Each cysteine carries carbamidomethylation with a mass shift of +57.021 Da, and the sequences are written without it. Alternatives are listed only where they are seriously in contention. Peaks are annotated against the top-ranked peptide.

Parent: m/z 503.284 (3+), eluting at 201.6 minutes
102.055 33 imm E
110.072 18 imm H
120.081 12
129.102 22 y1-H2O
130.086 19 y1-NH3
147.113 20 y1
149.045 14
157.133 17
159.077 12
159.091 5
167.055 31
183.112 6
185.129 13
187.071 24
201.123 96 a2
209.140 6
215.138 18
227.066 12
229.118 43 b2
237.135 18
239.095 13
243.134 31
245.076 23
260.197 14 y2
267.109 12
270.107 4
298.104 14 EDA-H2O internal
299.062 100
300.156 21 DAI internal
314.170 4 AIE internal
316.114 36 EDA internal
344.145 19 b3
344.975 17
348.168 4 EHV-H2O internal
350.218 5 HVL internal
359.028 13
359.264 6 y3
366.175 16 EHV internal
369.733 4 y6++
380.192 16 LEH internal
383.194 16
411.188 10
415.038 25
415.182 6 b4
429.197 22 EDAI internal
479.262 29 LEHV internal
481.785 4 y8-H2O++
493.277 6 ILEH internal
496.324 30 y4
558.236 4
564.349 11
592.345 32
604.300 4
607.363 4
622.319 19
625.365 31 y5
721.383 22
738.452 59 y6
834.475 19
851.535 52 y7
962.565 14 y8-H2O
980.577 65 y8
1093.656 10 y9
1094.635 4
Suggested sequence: VEDAIEILEHVLK
Est. probability: 99%
Could also be: nothing close
Modified residues: none
Elemental formula: C68H114N16O22
Calculated monoisotopic mass: 1506.8294 Da
Share of listed intensity explained: 56%
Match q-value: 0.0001
Residues whose order the peaks leave open: V1-E2

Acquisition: Proteins were digested with trypsin. For these measurements the instrument was Q Exactive.